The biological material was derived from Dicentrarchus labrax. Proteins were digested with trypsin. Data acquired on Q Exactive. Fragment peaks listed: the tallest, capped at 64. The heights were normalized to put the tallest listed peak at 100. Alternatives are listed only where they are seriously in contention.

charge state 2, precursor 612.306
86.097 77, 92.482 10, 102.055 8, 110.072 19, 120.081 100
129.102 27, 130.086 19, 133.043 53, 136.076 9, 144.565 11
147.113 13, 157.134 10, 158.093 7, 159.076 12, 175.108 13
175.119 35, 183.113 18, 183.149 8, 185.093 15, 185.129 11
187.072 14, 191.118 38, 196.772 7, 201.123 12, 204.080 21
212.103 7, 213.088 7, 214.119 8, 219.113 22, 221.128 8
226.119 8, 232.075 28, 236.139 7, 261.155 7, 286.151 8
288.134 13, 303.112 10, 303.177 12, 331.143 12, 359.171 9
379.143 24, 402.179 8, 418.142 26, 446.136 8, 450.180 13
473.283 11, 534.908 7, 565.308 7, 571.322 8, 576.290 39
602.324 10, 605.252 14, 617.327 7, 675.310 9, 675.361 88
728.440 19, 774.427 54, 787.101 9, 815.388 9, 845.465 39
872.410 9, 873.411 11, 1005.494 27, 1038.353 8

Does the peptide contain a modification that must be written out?
Yes: carbamidomethylation on C3 and carbamidomethylation on C7.

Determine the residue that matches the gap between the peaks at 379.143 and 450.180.
The gap equals 71.037 and corresponds to alanine (A), which has a residue mass of 71.037.

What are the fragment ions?
y(1)+ +R = 175.119 | y(2)+ +Q = 303.177 | y(4)+ +C(+57.02)I = 576.290 | y(5)+ +V = 675.361 | y(6)+ +V = 774.427 | y(7)+ +A = 845.465 | y(8)+ +C(+57.02) = 1005.494 | b(2)+ +FA = 219.113 | b(3)+ +C(+57.02) = 379.143 | b(4)+ +A = 450.180 | y(1)-NH3+ = 158.093 | y(2)-NH3+ = 286.151 | a(2)+ = 191.118 | internal-AC(+57.02)-CO = 204.080 | internal-AC(+57.02) = 232.075 | internal-AC(+57.02)A = 303.112 | internal-C(+57.02)AV = 331.143 | internal-C(+57.02)IQ = 402.179 | Imm-L/I = 86.097 | Imm-F = 120.081 | Imm-C(cam) = 133.043

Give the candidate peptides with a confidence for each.
* FAC(+57.02)AVVC(+57.02)IQR [99%]

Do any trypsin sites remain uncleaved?
None were missed.